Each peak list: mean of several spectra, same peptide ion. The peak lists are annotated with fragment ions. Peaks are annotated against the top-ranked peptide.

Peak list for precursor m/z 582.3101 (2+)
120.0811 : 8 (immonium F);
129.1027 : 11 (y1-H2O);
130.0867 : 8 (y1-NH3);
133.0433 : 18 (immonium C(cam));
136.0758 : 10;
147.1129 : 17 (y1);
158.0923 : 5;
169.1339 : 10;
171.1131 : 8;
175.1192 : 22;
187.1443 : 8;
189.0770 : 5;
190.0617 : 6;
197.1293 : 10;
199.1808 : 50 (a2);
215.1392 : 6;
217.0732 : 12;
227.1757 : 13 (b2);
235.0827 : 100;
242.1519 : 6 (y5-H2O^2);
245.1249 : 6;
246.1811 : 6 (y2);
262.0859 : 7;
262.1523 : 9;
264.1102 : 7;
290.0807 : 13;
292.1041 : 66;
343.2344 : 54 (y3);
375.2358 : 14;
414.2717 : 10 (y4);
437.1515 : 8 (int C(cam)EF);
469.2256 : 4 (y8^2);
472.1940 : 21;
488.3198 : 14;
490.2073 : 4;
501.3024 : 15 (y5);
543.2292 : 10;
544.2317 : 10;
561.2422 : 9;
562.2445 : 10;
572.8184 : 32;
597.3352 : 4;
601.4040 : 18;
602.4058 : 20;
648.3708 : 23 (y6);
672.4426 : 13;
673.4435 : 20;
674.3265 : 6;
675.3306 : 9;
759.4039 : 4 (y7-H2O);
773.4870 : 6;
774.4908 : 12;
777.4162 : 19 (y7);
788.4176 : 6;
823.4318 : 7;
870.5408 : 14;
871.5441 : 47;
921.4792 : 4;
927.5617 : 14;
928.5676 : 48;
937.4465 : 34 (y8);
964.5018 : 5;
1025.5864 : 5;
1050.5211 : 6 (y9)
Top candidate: LLC(cam)EFSAPVK (99%)
Modified residues: carbamidomethylation on C3 | Explained intensity: 31% | Protein match: Aminopeptidase N (pepN, P04825) | Species: Escherichia coli

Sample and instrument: Species: Escherichia coli. MS/MS fragmentation: HCD.